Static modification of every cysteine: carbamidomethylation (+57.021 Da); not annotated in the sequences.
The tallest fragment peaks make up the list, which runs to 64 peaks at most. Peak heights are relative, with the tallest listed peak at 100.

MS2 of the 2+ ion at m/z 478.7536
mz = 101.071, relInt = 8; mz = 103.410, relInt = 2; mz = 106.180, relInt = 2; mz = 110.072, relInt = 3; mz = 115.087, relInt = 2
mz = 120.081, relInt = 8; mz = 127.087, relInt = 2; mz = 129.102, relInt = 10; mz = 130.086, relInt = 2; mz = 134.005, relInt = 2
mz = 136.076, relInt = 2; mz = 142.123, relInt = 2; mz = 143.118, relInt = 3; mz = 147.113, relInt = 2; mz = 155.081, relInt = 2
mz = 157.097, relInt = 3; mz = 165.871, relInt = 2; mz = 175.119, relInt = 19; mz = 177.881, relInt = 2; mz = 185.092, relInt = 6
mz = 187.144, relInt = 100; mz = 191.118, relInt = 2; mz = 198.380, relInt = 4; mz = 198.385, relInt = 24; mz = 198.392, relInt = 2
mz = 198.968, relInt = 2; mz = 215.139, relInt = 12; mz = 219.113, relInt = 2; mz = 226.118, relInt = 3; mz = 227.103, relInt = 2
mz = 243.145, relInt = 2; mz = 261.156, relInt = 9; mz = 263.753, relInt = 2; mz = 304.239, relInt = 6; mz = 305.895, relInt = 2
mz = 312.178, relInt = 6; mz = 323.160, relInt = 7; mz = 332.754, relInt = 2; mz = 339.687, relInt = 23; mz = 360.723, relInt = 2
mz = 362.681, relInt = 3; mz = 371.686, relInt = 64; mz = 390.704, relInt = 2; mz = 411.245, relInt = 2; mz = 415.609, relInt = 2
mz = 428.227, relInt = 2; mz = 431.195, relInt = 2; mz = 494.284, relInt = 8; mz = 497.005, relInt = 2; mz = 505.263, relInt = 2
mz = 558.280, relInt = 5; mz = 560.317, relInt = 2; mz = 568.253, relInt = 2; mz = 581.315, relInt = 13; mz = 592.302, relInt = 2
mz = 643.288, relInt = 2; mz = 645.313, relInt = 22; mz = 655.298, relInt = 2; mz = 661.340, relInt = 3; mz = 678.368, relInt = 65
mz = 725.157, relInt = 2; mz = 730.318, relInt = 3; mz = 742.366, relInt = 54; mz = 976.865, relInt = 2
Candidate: TLPSM(ox)VHR (confidence 0.99)
Elemental formula: C40H69N13O12S
Calculated monoisotopic mass: 955.4909 Da
Precursor mass error: +1.8 ppm
Bond coverage: 7 of 7
Protein's organism: Homo sapiens
Precursor neutral mass: 955.493 Da
Residues the ladder does not order: none
Interpreted peaks: 175.119 is y1 | 312.178 is y2 | 411.245 is y3 | 558.280 is y4 | 645.313 is y5 | 323.160 is y5++ | 742.366 is y6 | 371.686 is y6++ | 428.227 is y7++ | 215.139 is b2 | 494.284 is y4-CH4SO | 581.315 is y5-CH4SO | 678.368 is y6-CH4SO | 339.687 is y6-CH4SO++ | 362.681 is y6-H2O++ | 187.144 is a2 | 157.097 is internal PS-CO | 185.092 is internal PS | 431.195 is internal PSM(ox)V | 568.253 is internal PSM(ox)VH | 110.072 is imm. H

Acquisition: Sample from Homo sapiens. The sample: strain: HEK293; material: cells; fraction: 01. Digested with trypsin. Ions fragmented via HCD.